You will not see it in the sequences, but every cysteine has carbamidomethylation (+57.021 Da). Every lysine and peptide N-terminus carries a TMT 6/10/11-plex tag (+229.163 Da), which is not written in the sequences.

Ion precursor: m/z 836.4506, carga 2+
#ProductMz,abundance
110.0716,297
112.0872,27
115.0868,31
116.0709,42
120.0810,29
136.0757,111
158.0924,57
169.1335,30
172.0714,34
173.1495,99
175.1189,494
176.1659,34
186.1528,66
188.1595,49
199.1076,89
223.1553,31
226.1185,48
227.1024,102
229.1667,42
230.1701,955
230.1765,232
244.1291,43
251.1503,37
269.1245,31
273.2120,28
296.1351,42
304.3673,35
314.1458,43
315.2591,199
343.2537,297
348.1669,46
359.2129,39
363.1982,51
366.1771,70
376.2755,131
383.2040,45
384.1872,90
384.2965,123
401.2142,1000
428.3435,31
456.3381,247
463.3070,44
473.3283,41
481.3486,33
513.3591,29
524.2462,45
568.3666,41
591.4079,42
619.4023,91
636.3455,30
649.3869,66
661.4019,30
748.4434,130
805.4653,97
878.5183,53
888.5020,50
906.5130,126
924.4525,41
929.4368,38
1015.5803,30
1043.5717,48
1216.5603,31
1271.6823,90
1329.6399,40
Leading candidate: ILYEGTHLDPER
Posterior probability: 0.99
Lower-ranked matches: n/a
Mods: only the fixed ones
Error: +2.1 ppm
Intensity explained: 75%
Cleavages seen: 9 of 11
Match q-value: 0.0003
From protein: Cytochrome c oxidase assembly protein COX20, mitochondrial (COX20, Q5RI15)
Protein's organism: Homo sapiens
Precursor neutral mass: 1670.887 Da
Peaks accounted for: 110.07 is Imm-H; 112.09 is Imm-R-NH3; 136.08 is Imm-Y; 158.09 is y1-NH3+; 175.12 is y1+; 199.11 is internal-PE-CO; 223.16 is internal-HL-CO; 227.10 is internal-PE; 230.17 is whole tag; 251.15 is internal-HL; 296.14 is internal-GTH; 315.26 is a1+; 343.25 is b1+; 366.18 is internal-HLD; 383.20 is y3-H2O+; 384.19 is y3-NH3+; 401.21 is y3+; 428.34 is a2+; 456.34 is b2+; 591.41 is a3+; 619.40 is b3+; 636.35 is b9++; 748.44 is b4+; 805.47 is b5+; 878.52 is a6+; 888.50 is b6-H2O+; 906.51 is b6+; 924.45 is y8+; 1015.58 is a7+; 1043.57 is b7+; 1216.56 is y10+; 1271.68 is b9+; 1329.64 is y11+

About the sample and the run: The sample comes from Homo sapiens. The sample: run type: fraction series; material: cells; fraction: 3. Digestion protease: trypsin. MS/MS on Q Exactive HF, fragmentation by HCD.